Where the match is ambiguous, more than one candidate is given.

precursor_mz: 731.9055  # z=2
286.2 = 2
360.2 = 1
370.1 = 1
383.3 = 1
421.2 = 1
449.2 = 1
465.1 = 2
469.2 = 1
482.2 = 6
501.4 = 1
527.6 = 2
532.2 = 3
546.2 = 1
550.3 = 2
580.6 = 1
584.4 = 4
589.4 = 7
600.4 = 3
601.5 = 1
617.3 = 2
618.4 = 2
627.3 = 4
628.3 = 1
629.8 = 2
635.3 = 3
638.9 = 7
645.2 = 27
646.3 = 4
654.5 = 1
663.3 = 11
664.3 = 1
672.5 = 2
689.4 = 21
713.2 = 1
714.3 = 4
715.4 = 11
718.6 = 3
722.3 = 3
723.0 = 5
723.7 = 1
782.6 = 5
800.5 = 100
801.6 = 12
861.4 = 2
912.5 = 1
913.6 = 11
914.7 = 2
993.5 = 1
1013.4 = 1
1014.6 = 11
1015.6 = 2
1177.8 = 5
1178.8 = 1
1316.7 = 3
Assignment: GEVYTIPLGGSVHK[Label:13C(6)] 0.90
Share of listed intensity explained: 68%
Species: Saccharomyces cerevisiae
Matched peaks:
800.5 y8
913.6 y9
1014.6 y10
1177.8 y11
589.4 y11^2
638.9 y12^2
550.3 b5
663.3 b6
782.6 y8-18
532.2 b5-18
645.2 b6-18
635.3 a6
723.0 precursor-18^2
664.3 b6 13C
801.6 y8 13C
914.7 y9 13C
1015.6 y10 13C
1178.8 y11 13C

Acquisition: organism=Saccharomyces cerevisiae. Experimental condition: run type: fraction series; material: daughter cells; time: one synchronized cell cycle from virgin G1 cells; fraction: 17. Proteins were proteolysed with trypsin. Measured on LTQ Orbitrap. Fragment masses are of low resolution, good to about 0.5 m/z.